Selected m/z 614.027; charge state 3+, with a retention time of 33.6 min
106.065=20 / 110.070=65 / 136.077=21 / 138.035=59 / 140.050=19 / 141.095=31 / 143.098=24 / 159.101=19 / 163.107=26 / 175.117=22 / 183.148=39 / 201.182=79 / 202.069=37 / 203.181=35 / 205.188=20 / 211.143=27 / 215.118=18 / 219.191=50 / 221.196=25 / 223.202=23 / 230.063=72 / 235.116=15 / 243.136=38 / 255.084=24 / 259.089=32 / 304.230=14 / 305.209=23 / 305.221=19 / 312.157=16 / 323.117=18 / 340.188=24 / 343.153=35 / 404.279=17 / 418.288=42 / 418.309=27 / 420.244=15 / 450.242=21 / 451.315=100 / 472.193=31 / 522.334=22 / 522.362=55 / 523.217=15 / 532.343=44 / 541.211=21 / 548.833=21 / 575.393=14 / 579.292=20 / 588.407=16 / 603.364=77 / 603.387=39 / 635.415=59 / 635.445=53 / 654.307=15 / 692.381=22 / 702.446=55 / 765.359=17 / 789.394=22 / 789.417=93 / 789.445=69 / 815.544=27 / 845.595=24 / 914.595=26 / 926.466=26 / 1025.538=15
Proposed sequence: [iTRAQ8plex]-INAVIVHPLEFAGR
Estimated confidence: 99%
Molecular formula: C78[13C]7H138N23[15N]O21 | Residues whose order the peaks leave open: I1-N2, F11-G13
Peak annotations:
106.065=20 (?) / 110.070=65 (imm H) / 136.077=21 (?) / 138.035=59 (?) / 140.050=19 (?) / 141.095=31 (?) / 143.098=24 (?) / 159.101=19 (?) / 163.107=26 (?) / 175.117=22 (y1) / 183.148=39 (?) / 201.182=79 (?) / 202.069=37 (?) / 203.181=35 (?) / 205.188=20 (?) / 211.143=27 (?) / 215.118=18 (?) / 219.191=50 (?) / 221.196=25 (?) / 223.202=23 (?) / 230.063=72 (?) / 235.116=15 (?) / 243.136=38 (?) / 255.084=24 (?) / 259.089=32 (?) / 304.230=14 (?) / 305.209=23 (?) / 305.221=19 (?) / 312.157=16 (?) / 323.117=18 (?) / 340.188=24 (internal PLE) / 343.153=35 (?) / 404.279=17 (?) / 418.288=42 (?) / 418.309=27 (?) / 420.244=15 (?) / 450.242=21 (y4) / 451.315=100 (?) / 472.193=31 (?) / 522.334=22 (?) / 522.362=55 (?) / 523.217=15 (?) / 532.343=44 (b2) / 541.211=21 (?) / 548.833=21 (?) / 575.393=14 (a3) / 579.292=20 (y5) / 588.407=16 (?) / 603.364=77 (?) / 603.387=39 (b3) / 635.415=59 (?) / 635.445=53 (?) / 654.307=15 (?) / 692.381=22 (y6) / 702.446=55 (b4) / 765.359=17 (?) / 789.394=22 (?) / 789.417=93 (y7) / 789.445=69 (?) / 815.544=27 (b5) / 845.595=24 (?) / 914.595=26 (b6) / 926.466=26 (y8) / 1025.538=15 (y9)

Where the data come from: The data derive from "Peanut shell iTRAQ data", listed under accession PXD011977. Organism of origin: Arachis hypogaea. Experimental condition: run type: fraction series; material: shell; extract: high-pH reversed-phase peptide fraction; itraq channels: mixed treatment conditions. The peptides come from proteins digested with trypsin. The instrument was TripleTOF 5600.